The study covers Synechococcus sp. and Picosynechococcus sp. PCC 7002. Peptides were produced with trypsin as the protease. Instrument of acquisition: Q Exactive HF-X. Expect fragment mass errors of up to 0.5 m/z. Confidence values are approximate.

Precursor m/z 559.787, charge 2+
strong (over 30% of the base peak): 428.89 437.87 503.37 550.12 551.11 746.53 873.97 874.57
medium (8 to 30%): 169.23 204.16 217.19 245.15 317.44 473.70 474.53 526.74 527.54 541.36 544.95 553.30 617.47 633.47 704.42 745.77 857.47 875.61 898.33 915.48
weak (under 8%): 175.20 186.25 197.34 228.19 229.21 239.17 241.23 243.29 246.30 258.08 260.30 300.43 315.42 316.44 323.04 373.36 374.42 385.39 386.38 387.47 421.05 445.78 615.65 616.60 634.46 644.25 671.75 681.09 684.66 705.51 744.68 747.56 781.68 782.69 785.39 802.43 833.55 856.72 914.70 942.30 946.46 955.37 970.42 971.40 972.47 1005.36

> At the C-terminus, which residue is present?
K = lysine.

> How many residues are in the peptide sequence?
Its length is 9 residues.

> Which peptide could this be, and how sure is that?
LMQENWIGK [very strong]

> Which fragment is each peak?
y2 204.16
y3 317.44
y4 503.37
y5 617.47
y6 746.53
y7 874.57
y7^2 437.87
b2 245.15
b3 373.36
b6 802.43
b7 915.48
b8 972.47
y2-18 186.25
y7-17 857.47
y7-18^2 428.89
b6-17 785.39
b7-17 898.33
b8-17 955.37
a2 217.19
precursor-18^2 551.11
y6 13C 747.56
y7 13C 875.61

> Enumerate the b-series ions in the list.
b2, b3, b6, b7 and b8.